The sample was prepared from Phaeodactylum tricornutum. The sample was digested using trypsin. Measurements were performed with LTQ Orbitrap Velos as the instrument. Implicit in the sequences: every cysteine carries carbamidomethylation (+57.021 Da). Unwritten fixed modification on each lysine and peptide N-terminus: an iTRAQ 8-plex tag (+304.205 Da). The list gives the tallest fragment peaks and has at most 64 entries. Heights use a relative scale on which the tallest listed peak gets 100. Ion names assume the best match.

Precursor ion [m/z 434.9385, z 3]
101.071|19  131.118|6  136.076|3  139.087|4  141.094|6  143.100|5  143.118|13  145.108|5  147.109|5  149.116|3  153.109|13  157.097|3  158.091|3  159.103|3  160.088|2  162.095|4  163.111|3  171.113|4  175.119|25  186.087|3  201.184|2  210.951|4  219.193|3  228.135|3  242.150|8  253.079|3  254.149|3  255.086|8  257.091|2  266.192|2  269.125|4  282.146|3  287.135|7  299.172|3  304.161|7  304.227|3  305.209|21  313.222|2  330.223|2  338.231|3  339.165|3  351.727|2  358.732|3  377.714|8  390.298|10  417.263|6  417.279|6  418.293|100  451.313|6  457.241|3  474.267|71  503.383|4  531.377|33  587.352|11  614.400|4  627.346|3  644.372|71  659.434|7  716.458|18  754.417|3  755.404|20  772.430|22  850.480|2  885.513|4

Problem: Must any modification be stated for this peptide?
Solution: No.

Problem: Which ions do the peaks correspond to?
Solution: 175.119 y1 | 304.161 y2 | 474.267 y4 | 587.352 y5 | 644.372 y6 | 772.430 y7 | 885.513 y8 | 418.293 b1 | 531.377 b2 | 659.434 b3 | 716.458 b4 | 158.091 y1-NH3 | 287.135 y2-NH3 | 457.241 y4-NH3 | 627.346 y6-NH3 | 754.417 y7-H2O | 755.404 y7-NH3 | 377.714 y7-H2O²⁺ | 390.298 a1 | 503.383 a2 | 143.118 internal GI-CO | 171.113 internal GI | 186.087 internal QG | 228.135 internal GIG | 242.150 internal LQ | 299.172 internal LQG | 101.071 imm Q

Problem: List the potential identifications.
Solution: ILQGIGIER
Estimated confidence: 99%

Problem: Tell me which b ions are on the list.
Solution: b1, b2, b3 and b4.

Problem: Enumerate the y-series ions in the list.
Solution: y1, y2, y4, y5, y6, y7 and y8.

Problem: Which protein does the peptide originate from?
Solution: Large ribosomal subunit protein bL19c (rpl19, A0T0C7), residues 69 to 77.